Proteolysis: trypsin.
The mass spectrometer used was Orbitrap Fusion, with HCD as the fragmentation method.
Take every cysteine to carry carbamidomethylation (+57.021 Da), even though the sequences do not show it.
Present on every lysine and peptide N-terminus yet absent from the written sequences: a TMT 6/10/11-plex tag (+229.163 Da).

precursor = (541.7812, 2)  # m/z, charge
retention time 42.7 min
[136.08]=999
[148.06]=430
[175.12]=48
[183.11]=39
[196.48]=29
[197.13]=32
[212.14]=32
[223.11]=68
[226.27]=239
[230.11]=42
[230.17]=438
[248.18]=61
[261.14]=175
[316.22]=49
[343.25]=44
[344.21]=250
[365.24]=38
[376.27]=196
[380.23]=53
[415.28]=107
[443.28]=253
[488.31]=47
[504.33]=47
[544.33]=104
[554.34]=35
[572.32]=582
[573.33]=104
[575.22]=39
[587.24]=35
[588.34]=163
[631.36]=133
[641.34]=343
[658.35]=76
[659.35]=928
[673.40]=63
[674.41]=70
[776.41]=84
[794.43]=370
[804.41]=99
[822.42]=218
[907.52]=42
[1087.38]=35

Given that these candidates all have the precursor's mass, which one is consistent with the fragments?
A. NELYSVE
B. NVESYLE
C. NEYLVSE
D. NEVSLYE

B, that is, NVESYLE.

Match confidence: 99%
Annotated peaks: 148.06 = y1, 261.14 = y2, 344.21 = b1, 443.28 = b2, 572.32 = b3, 659.35 = b4, 822.42 = b5, 641.34 = b4-H2O, 804.41 = b5-H2O, 316.22 = a1, 415.28 = a2, 544.33 = a3, 631.36 = a4, 794.43 = a5, 136.08 = Imm-Y, 230.17 = tag ion